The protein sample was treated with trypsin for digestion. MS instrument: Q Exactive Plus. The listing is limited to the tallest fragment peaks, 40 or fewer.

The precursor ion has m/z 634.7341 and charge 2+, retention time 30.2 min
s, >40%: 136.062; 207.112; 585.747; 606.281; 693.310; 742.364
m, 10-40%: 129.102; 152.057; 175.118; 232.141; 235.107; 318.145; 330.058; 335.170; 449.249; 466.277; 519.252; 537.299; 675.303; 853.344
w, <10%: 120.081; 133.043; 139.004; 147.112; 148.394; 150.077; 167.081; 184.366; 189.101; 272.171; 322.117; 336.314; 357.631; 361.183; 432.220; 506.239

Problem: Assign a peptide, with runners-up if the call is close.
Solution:
1) SFT(+79.97)C(+57.02)SSSAEGR | 95%

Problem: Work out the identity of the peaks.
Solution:
585.747  precursor-H3PO4++
693.310  y7
606.281  y6
207.112  a2
232.141  y2
675.303  y7-H2O
853.344  y8
519.252  y5
175.118  y1
235.107  b2
318.145  b3-H3PO4
120.081  Imm-F
133.043  Imm-C(cam)
361.183  y3
432.220  y4

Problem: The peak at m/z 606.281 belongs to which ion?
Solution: Peak at m/z 606.281, assigned y6: the last 6 residues (SSAEGR), charge 1+.